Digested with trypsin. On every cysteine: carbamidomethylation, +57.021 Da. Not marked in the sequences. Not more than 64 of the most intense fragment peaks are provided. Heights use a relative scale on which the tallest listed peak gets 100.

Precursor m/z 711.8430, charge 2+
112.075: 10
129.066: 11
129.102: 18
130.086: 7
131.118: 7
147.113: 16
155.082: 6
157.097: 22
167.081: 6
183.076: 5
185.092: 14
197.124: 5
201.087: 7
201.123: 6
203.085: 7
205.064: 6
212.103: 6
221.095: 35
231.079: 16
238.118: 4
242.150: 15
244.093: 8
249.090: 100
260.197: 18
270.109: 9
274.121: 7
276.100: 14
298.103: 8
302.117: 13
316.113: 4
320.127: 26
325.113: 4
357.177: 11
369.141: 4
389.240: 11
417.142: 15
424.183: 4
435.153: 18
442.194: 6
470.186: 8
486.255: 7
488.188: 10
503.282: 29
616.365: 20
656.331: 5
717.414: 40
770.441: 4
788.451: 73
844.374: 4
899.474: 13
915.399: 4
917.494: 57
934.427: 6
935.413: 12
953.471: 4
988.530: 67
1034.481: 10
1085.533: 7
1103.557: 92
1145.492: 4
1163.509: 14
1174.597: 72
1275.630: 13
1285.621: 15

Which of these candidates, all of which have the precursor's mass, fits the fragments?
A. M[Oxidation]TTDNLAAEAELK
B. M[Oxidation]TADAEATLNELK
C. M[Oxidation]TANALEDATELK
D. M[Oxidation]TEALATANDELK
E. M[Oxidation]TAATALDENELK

B, which is M[Oxidation]TADAEATLNELK. Matching b and y ions: 7 for A, 14 for B, 9 for C, 7 for D and 10 for E.

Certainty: 0.99
Annotation: y1-H2O = 129.102 | y1-NH3 = 130.086 | y1 = 147.113 | int AE-H2O = 183.076 | b2-CH4SO = 185.092 | int AE = 201.087 | a2 = 221.095 | b2-H2O = 231.079 | int NE = 244.093 | b2 = 249.090 | y2 = 260.197 | int DAE-H2O = 298.103 | b3-H2O = 302.117 | int DAE = 316.113 | b3 = 320.127 | int LNE = 357.177 | y3 = 389.240 | b4-H2O = 417.142 | b4 = 435.153 | b5-CH4SO = 442.194 | y4-NH3 = 486.255 | y4 = 503.282 | y5 = 616.365 | y6 = 717.414 | y7-H2O = 770.441 | y7 = 788.451 | y8-H2O = 899.474 | y8 = 917.494 | y9 = 988.530 | y10 = 1103.557 | y11 = 1174.597